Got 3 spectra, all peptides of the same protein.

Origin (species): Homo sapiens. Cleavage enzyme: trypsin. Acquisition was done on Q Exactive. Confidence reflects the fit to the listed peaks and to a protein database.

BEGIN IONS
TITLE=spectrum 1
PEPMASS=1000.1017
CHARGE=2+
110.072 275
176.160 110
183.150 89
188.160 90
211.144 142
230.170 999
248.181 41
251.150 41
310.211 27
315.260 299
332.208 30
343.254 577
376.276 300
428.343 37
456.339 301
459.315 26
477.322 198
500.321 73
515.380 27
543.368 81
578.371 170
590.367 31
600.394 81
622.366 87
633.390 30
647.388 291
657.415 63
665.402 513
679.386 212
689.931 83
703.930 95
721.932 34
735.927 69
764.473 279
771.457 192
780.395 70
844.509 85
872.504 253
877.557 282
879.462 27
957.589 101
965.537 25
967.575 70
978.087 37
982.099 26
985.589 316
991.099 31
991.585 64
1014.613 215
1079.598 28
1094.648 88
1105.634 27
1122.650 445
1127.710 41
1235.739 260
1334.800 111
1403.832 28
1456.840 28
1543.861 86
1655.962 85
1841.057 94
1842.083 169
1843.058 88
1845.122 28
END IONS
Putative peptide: (tmt)-LLSGGNTLHLVSTTK(tmt) (prob. 0.99)
Ions assigned:
y1 376.276
y2 477.322
y3 578.371
y4 665.402
y5 764.473
y6 877.557
y7 1014.613
y8 1127.710
y12 1456.840
y13 1543.861
b1 343.254
b2 456.339
b3 543.368
b4 600.394
b5 657.415
b6 771.457
b7 872.504
b8 985.589
b9 1122.650
b10 1235.739
b11 1334.800
y2-H2O 459.315
y4-H2O 647.388
b8-H2O 967.575
b9-NH3 1105.634
b12-H2O 1403.832
a1 315.260
a2 428.343
a3 515.380
a7 844.509
a8 957.589
a9 1094.648
precursor-H2O++ 991.099
precursor-NH3++ 991.585
LH internal 251.150
immonium H 110.072
cleaved tag 230.170

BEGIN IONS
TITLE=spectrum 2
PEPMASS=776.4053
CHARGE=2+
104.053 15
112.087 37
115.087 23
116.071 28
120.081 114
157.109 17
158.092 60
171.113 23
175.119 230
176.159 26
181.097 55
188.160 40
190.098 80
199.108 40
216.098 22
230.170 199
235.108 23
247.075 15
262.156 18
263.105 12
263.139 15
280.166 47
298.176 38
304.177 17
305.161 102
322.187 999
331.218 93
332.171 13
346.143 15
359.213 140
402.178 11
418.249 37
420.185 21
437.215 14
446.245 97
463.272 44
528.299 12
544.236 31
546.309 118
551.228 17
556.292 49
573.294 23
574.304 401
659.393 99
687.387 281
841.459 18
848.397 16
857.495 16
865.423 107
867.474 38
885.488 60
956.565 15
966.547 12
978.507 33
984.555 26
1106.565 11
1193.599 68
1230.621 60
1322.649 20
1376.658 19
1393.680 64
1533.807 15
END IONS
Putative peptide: (tmt)-ESQLPTVMDFR (prob. 0.99)
Ions assigned:
y1 175.119
y2 322.187
y3 437.215
y7 865.423
y8 978.507
y9 1106.565
y10 1193.599
b1 359.213
b2 446.245
b3 574.304
b4 687.387
b6 885.488
b7 984.555
b9 1230.621
y1-H2O 157.109
y1-NH3 158.092
y2-H2O 304.177
y2-NH3 305.161
y3-NH3 420.185
y4-NH3 551.228
y7-NH3 848.397
b3-H2O 556.292
b6-H2O 867.474
b7-H2O 966.547
a1 331.218
a2 418.249
a3 546.309
a4 659.393
a6 857.495
a7 956.565
PT-CO internal 171.113
PT-H2O internal 181.097
PT internal 199.108
SQ internal 216.098
DF-CO internal 235.108
MD internal 247.075
DF internal 263.105
PTV-H2O internal 280.166
PTV internal 298.176
VMD internal 346.143
immonium M 104.053
immonium R-NH3 112.087
immonium F 120.081
cleaved tag 230.170

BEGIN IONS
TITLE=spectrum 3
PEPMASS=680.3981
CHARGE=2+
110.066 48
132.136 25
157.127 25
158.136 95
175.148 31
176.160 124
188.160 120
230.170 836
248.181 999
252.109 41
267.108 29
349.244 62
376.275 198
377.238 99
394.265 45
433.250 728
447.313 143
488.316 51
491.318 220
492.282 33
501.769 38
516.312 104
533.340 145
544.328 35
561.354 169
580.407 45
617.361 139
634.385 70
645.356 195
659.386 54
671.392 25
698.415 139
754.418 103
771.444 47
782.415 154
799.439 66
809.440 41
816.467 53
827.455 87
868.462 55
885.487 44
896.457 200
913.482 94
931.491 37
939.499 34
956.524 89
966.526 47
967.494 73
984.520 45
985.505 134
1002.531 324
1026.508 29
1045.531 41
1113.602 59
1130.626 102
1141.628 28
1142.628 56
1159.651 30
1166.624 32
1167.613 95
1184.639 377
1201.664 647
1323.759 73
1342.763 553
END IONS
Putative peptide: (tmt)-FREHNAK(tmt) (prob. 0.99)
Ions assigned:
y1 376.275
y2 447.313
y3 561.354
y4 698.415
y5 827.455
y6++ 492.282
b1 377.238
b2 533.340
b4 799.439
b5 913.482
b6 984.520
y3-NH3 544.328
y5-H2O 809.440
b2-NH3 516.312
b3-NH3 645.356
b4-NH3 782.415
b5-NH3 896.457
b6-NH3 967.494
a1 349.244
a3 634.385
a4 771.444
a5 885.487
a6 956.524
precursor-H2O++ 671.392
cleaved tag 230.170

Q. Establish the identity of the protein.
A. Apolipoprotein B-100 (APOB, P04114).